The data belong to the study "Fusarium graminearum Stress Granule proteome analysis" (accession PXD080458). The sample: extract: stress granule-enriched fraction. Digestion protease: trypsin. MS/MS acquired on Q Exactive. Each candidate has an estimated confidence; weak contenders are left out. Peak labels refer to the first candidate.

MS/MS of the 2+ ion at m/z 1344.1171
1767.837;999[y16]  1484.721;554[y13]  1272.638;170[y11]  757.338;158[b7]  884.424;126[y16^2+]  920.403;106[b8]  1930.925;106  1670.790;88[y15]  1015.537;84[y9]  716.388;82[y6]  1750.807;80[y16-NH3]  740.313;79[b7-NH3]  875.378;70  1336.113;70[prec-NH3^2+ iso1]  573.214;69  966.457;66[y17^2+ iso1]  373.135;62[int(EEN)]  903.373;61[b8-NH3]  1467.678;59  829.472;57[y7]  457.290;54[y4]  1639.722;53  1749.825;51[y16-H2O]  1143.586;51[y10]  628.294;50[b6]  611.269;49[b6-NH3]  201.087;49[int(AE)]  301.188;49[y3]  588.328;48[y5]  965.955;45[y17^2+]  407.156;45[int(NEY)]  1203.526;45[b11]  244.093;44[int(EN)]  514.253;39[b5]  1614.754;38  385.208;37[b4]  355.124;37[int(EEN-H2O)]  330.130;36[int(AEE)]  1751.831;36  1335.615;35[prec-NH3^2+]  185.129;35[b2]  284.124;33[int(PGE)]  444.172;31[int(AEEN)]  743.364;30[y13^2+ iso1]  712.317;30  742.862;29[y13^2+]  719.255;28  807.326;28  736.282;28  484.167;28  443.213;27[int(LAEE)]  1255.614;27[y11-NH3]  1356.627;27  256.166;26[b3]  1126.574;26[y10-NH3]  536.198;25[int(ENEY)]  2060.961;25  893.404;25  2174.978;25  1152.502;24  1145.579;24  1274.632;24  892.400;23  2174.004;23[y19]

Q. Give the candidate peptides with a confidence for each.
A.
#1 ALAEENEYPGEPDEQGEIQMRPGK, probability 0.99